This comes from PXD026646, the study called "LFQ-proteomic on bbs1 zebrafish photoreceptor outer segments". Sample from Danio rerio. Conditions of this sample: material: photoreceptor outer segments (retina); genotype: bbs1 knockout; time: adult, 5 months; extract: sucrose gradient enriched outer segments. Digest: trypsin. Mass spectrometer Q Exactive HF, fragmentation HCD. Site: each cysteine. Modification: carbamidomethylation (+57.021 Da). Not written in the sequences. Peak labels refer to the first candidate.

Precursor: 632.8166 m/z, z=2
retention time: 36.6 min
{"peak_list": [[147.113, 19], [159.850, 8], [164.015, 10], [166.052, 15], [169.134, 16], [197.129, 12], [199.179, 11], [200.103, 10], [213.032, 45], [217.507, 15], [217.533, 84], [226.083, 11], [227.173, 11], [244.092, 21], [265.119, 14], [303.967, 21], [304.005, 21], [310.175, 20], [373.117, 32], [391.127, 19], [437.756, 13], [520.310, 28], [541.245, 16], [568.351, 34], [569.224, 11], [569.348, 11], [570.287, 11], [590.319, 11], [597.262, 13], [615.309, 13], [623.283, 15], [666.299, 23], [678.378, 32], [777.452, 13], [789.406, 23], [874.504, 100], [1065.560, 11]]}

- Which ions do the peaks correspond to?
  y1	147.113
y2	310.175
y4	520.310
y6	678.378
y7	777.452
y8	874.504
y8 2+	437.756
b2	244.092
b3	391.127
b2-H2O	226.083
b3-H2O	373.117

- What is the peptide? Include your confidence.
  ENM[Oxidation]PVGTPIYK (near certain)

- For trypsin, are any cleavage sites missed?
  It has none.

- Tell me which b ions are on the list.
  b2 and b3.